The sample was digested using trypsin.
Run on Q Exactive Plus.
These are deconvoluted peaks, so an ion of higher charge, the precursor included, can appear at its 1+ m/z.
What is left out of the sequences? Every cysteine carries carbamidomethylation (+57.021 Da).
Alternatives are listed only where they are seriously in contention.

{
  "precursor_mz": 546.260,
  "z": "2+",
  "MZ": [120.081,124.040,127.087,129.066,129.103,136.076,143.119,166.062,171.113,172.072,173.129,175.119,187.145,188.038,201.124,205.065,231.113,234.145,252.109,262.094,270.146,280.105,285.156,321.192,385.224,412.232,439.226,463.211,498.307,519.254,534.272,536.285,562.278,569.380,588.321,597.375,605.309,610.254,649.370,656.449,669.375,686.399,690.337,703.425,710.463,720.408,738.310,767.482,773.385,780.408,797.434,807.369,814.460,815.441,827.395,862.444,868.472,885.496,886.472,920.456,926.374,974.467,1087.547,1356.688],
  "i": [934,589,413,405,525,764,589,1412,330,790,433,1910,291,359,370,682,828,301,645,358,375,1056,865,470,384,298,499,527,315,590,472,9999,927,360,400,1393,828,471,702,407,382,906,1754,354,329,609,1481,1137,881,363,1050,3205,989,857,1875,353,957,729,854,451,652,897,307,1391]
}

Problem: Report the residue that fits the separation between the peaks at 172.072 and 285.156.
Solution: The difference is 113.084, which corresponds to leucine or isoleucine (L/I), residue mass 113.084.

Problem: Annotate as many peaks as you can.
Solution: y7 (807.369) | y1 (175.119) | b3 (285.156) | y5 (605.309) | b2 (172.072) | y4 (534.272) | y8 (920.456) | y3-H2O (385.224)

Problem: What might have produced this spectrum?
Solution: NGLSDAMLDR
How sure: 99%

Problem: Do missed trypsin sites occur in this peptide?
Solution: No, none.